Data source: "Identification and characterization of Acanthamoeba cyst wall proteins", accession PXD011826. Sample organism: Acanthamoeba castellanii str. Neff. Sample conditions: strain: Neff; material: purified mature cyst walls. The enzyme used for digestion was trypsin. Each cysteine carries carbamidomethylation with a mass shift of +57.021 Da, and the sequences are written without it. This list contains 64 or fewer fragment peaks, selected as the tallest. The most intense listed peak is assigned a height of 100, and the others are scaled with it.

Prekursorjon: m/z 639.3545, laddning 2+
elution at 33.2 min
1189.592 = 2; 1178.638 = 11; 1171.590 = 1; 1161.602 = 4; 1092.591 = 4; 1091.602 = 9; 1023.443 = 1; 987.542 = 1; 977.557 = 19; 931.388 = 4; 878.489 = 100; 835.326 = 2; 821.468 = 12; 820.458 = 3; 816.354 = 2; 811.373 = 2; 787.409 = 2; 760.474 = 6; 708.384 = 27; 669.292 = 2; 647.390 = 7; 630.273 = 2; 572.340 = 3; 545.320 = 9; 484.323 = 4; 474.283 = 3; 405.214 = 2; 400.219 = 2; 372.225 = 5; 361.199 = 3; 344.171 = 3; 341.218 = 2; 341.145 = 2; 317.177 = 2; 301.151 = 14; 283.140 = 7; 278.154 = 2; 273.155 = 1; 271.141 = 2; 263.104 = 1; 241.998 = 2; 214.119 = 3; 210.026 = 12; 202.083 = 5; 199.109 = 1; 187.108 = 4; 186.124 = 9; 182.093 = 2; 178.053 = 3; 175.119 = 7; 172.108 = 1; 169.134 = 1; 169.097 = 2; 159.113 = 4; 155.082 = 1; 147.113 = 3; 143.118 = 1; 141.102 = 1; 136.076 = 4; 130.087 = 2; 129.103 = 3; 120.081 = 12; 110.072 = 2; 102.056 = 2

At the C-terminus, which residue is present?
Arginine, symbol R.

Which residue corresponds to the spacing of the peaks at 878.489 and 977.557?
The observed gap, 99.068, agrees with the residue mass of valine (V), 99.068.

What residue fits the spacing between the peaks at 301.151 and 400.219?
Observed difference: 99.068. Matching residue: valine (V). Residue mass: 99.068.

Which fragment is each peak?
175.119 [y1] | 361.199 [y2] | 474.283 [y3] | 545.320 [y4] | 708.384 [y5] | 821.468 [y6] | 878.489 [y7] | 977.557 [y8] | 1091.602 [y9] | 1178.638 [y10] | 187.108 [b2] | 301.151 [b3] | 400.219 [b4] | 344.171 [y2-NH3] | 1161.602 [y10-NH3] | 169.097 [b2-H2O] | 283.140 [b3-H2O] | 159.113 [a2] | 273.155 [a3] | 372.225 [a4] | 186.124 [int. NV-CO] | 202.083 [int. SN] | 214.119 [int. NV] | 271.141 [int. NVG] | 405.214 [int. GLYA] | 136.076 [Imm-Y]

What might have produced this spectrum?
VSNVGLYALWR, confident, 99%

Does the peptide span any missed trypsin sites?
Zero missed sites.